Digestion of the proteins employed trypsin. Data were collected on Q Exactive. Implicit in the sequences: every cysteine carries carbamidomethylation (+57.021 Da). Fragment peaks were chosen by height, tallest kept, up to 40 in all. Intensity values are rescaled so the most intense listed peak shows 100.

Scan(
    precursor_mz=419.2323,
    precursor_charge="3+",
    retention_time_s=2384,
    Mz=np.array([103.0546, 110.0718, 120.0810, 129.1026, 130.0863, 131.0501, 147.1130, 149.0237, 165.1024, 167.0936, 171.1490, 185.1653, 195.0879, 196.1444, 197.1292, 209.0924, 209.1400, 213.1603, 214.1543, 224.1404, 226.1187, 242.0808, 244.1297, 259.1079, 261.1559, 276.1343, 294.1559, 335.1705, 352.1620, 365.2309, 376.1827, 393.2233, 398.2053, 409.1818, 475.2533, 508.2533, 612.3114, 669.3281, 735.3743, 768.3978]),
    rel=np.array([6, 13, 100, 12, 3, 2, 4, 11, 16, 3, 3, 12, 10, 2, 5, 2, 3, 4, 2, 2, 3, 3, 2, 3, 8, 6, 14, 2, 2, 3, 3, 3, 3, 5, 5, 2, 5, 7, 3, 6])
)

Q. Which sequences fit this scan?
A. FQLVVGHVDNK (confident, 99%)

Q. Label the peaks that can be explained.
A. [(110.0718, "imm(H)"), (120.0810, "imm(F)"), (129.1026, "y(1)-18"), (130.0863, "y(1)-17"), (147.1130, "y(1)"), (167.0936, "GH-28 internal"), (185.1653, "LV-28 internal"), (195.0879, "GH internal"), (213.1603, "LV internal"), (244.1297, "y(2)-17"), (259.1079, "b(2)-17"), (261.1559, "y(2)"), (276.1343, "b(2)"), (294.1559, "VGH internal"), (335.1705, "y(6)^2+"), (352.1620, "HVD internal"), (376.1827, "y(3)"), (393.2233, "VVGH internal"), (409.1818, "GHVD internal"), (475.2533, "y(4)"), (612.3114, "y(5)"), (669.3281, "y(6)"), (768.3978, "y(7)")]

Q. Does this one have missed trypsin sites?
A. Count: 0.

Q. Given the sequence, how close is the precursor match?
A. The computed m/z is 419.2313; the error is therefore +2.4 ppm.

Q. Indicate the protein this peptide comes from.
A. Large ribosomal subunit protein uL29 (rpmC, A0A0B7GXN8, Treponema phagedenis), residues 30 to 40.

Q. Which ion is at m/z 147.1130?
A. m/z 147.1130 is identified as y(1), representing the last residue (K), charge 1+.